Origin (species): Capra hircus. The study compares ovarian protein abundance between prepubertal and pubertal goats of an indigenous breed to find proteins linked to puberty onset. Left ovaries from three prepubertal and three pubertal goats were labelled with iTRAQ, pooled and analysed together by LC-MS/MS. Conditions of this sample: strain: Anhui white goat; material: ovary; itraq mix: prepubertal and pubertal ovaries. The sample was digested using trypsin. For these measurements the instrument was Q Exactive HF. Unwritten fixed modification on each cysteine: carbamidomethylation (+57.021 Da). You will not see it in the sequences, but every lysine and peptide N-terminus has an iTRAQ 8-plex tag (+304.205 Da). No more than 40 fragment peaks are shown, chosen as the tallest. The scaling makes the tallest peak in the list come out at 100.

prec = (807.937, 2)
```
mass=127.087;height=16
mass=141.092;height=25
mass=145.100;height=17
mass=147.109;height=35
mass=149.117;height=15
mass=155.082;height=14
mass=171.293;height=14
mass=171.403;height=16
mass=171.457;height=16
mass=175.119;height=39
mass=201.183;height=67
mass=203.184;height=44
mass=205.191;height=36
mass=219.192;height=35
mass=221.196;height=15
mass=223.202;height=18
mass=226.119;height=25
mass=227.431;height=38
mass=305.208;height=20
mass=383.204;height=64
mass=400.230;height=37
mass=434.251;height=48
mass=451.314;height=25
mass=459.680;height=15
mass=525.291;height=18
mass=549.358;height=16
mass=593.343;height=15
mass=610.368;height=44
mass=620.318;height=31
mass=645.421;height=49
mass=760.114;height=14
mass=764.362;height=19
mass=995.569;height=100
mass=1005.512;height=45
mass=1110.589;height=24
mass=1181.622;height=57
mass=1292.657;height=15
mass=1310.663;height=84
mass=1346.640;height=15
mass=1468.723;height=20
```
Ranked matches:
1. EADGSLQPLPQR, 99%
Modifications: only the fixed ones
Formula: C62[13C]7H115N20[15N]O23
Calculated mass: 1613.8680 Da
Neutral mass: 1613.859 Da
Order not shown by the fragments: G4-S5, L6-Q7, P8-L9, P10-Q11
Annotated peaks: 175.119 y1, 226.119 QP internal, 383.204 y3-NH3, 400.230 y3, 434.251 b1, 593.343 y5-NH3, 610.368 y5, 620.318 b3, 764.362 b5, 995.569 y9, 1005.512 b7, 1110.589 y10, 1181.622 y11